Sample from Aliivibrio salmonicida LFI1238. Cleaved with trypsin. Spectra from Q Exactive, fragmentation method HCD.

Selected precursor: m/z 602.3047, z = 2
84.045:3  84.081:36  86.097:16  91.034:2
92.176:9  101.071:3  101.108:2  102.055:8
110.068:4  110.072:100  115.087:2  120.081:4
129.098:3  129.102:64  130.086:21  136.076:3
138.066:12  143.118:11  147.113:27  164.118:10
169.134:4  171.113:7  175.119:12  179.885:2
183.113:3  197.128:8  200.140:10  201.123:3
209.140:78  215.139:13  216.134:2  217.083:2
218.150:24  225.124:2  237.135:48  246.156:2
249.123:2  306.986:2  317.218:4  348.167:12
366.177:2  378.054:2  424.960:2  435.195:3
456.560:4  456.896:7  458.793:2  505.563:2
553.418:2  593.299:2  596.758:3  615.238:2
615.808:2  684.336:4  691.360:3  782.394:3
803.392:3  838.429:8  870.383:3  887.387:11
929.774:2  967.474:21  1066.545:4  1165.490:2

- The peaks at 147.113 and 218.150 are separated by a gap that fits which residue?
  A difference of 71.037 is observed; it matches alanine (A), residue mass 71.037.

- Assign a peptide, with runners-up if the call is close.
  HVEFTGSEVAK
Match confidence: near certain, 99%

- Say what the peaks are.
  84.045 E-H2O immonium, 84.081 K-NH3 immonium, 101.108 K immonium, 102.055 E immonium, 110.072 H immonium, 120.081 F immonium, 129.102 y1-H2O, 130.086 y1-NH3, 143.118 int. VA-CO, 147.113 y1, 171.113 int. VA, 200.140 y2-H2O, 201.123 y2-NH3, 209.140 a2, 217.083 int. SE, 218.150 y2, 237.135 b2, 249.123 int. FT, 317.218 y3, 348.167 b3-H2O, 366.177 b3, 435.195 b8-H2O++, 593.299 p-H2O++, 691.360 y7, 838.429 y8, 887.387 b8, 967.474 y9, 1066.545 y10